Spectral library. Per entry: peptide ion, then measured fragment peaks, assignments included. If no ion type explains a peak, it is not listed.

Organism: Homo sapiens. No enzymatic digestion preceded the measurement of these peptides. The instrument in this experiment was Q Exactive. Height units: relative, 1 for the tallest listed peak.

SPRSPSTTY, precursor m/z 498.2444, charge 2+
136.075 0.495 = Imm-Y | 182.081 0.911 = y(1) | 265.119 0.113 = y(2)-H2O | 283.129 0.575 = y(2) | 398.701 0.169 = b(8)-H2O++ | 428.220 0.108 = b(4) | 584.319 0.105 = a(6) | 594.299 0.159 = b(6)-H2O
612.313 0.389 = b(6) | 685.361 0.375 = a(7) | 695.347 0.721 = b(7)-H2O | 713.359 1.000 = b(7) | 786.415 0.374 = a(8) | 796.399 0.410 = b(8)-H2O | 797.381 0.163 = b(8)-NH3 | 814.406 0.906 = b(8)
995.481 0.365 = precursor
Certainty: 0.99

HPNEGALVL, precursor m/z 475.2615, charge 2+
132.102 0.176 = y(1) | 231.170 0.098 = y(2) | 235.120 0.180 = b(2) | 331.151 0.069 = b(3)-H2O | 372.151 0.036 = int(NEGA) | 469.202 0.036 = int(PNEGA) | 535.225 0.050 = b(5) | 582.287 0.067 = int(PNEGAL)
588.252 0.140 = b(6)-H2O | 606.263 0.580 = b(6) | 691.352 0.223 = a(7) | 701.336 0.444 = b(7)-H2O | 719.346 1.000 = b(7) | 800.405 0.105 = b(8)-H2O | 818.416 0.193 = b(8)
Certainty: 0.99

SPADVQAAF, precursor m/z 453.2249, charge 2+
166.086 1.000 = y(1) | 185.093 0.073 = b(2) | 228.135 0.071 = a(3) | 237.124 0.185 = y(2) | 256.129 0.069 = b(3) | 284.124 0.289 = int(PAD) | 299.172 0.051 = int(VQA) | 353.143 0.061 = b(4)-H2O
371.156 0.306 = b(4) | 383.193 0.140 = int(PADV) | 442.229 0.118 = a(5) | 470.224 0.374 = b(5) | 511.251 0.098 = int(PADVQ) | 580.268 0.084 = b(6)-H2O | 582.289 0.095 = int(PADVQA) | 598.282 0.853 = b(6)
641.327 0.068 = a(7) | 651.314 0.145 = b(7)-H2O | 669.320 0.531 = b(7)
Certainty: 0.99